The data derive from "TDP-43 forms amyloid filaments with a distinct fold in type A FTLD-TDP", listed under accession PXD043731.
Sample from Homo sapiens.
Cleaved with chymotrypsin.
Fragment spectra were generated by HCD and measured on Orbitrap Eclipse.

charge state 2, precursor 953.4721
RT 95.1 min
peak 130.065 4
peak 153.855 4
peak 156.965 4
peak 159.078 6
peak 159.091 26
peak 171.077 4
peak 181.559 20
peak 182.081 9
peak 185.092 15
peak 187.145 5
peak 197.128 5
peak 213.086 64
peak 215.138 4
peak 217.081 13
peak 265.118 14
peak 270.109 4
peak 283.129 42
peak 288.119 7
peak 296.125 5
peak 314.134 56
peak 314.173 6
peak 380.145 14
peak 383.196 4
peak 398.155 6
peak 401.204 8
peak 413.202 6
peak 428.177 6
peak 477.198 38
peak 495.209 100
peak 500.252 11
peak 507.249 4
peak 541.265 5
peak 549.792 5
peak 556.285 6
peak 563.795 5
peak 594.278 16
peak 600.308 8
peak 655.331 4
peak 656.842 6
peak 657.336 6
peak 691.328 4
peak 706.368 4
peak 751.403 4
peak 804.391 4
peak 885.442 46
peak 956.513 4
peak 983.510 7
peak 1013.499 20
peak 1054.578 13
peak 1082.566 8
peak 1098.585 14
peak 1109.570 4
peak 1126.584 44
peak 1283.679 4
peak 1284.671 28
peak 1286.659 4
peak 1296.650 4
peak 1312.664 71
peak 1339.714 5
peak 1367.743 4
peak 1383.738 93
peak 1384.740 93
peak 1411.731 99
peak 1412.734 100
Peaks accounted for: 182.081 y1 +Y, 283.129 y2 +T, 398.155 y3 +D, 495.209 y4 +P, 594.278 y5 +V, 215.138 b2 +TL, 600.308 b5 +DNR, 885.442 b8 +VAD, 1013.499 b9 +Q, 507.249 b9^2, 1126.584 b10 +L, 563.795 b10^2, 1312.664 b11 +W, 1411.731 b12 +V, 706.368 b12^2, 265.118 y2-H2O, 380.145 y3-H2O, 477.198 y4-H2O, 197.128 b2-H2O, 187.145 a2, 1098.585 a10, 1284.671 a11, 1383.738 a12, 185.092 PD-CO internal, 213.086 PD internal, 217.081 DT internal, 296.125 PDT-H2O internal, 314.134 PDT internal, 413.202 VPDT internal, 159.091 imm W, 1384.740 a12+i, 1412.734 b12+i
Assignment: TLDNRVADQLWVPDTY
Match confidence: confident, 99%
Other possibilities: none in contention
Calculated monoisotopic mass: 1904.9268 Da
Mass error: +1.5 ppm
Precursor neutral mass: 1904.930 Da